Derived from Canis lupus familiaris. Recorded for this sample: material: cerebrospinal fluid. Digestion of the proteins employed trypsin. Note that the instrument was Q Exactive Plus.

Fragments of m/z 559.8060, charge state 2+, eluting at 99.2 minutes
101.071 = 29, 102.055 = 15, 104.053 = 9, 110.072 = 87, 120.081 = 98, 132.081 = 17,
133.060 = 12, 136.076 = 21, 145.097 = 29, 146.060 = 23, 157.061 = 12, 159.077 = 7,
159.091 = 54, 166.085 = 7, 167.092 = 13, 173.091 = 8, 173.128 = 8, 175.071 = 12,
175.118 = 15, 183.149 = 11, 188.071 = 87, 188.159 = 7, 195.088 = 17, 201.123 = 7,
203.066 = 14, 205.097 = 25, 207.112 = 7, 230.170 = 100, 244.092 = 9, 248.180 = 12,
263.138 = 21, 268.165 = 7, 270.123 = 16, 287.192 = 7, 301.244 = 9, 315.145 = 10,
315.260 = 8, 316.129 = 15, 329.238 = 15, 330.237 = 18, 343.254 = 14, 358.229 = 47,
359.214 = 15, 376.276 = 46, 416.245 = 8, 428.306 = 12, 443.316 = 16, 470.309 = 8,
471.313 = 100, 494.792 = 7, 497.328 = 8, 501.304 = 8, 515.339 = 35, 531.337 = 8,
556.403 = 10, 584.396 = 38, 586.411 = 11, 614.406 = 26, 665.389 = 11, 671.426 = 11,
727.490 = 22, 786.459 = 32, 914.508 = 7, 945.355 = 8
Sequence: [+229.1629]-GALISDQW - near certain
Explained intensity: 37%; Bonds covered: 7 of 7; From protein: Complement C2 (C2, A0A8I3NQQ5); Location: 529-536; Taxon: Canis lupus; Cleavage: one end was not made by the enzyme; Residues whose order the peaks leave open: none
Fragment matches:
- 101.071: Q immonium
- 159.091: W immonium
- 205.097: y1
- 230.170: tag ion
- 287.192: b1
- 315.145: y2-H2O
- 316.129: y2-NH3
- 330.237: a2
- 358.229: b2
- 443.316: a3
- 471.313: b3
- 556.403: a4
- 584.396: b4
- 671.426: b5
- 786.459: b6
- 914.508: b7